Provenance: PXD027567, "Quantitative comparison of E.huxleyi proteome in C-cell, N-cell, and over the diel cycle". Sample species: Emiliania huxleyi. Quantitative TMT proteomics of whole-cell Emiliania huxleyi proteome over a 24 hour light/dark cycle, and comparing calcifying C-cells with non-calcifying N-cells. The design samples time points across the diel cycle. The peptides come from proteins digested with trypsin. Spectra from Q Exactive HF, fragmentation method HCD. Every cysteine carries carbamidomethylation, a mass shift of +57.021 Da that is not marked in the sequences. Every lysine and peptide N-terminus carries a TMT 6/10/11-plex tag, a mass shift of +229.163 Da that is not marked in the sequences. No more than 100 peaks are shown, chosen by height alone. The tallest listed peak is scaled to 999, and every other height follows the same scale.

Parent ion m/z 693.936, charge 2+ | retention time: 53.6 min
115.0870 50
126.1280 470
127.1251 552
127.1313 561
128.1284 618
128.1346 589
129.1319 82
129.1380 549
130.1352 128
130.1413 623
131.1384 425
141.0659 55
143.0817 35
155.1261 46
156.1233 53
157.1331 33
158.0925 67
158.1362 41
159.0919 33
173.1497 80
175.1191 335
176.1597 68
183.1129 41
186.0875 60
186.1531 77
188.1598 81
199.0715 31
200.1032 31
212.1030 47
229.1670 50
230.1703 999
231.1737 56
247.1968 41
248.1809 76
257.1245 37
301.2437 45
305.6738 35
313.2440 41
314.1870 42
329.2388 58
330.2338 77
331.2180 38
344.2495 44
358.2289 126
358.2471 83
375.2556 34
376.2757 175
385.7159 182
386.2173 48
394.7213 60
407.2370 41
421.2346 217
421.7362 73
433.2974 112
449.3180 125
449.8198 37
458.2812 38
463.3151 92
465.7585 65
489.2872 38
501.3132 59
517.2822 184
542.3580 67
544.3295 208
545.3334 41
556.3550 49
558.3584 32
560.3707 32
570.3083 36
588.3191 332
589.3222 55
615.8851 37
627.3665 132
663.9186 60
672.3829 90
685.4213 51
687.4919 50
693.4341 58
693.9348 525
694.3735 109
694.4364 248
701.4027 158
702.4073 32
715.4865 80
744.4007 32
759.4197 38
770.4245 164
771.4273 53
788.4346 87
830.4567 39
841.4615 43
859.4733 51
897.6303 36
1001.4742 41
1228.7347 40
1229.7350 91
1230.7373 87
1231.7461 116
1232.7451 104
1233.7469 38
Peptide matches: {"QKPIWTR": "probable"}
Mods: only the fixed ones | Chemical formula: C59[13C]8H109N15[15N]2O14 | Intensity explained: 58% | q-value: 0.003 | Order not fixed by the main ion series: P3-I4
Matched peaks:
| m/z | ion |
|---|---|
| 230.1703 | whole tag |
| 130.1413 | reporter |
| 128.1284 | reporter |
| 128.1346 | reporter |
| 127.1313 | reporter |
| 127.1251 | reporter |
| 129.1380 | reporter |
| 693.9348 | p 2+ |
| 126.1280 | reporter |
| 131.1384 | reporter |
| 175.1191 | y1 |
| 694.4364 | p 2+ isotope |
| 130.1352 | reporter |
| 358.2289 | b1 |
| 463.3151 | b4 2+ |
| 672.3829 | y5 |
| 129.1319 | reporter |
| 715.4865 | b2 |
| 330.2338 | a1 |
| 158.0925 | y1-NH3 |
| 231.1737 | whole tag isotope |
| 685.4213 | p-NH3 2+ |
| 687.4919 | a2 |
| 556.3550 | b5 2+ |
| 159.0919 | imm. W |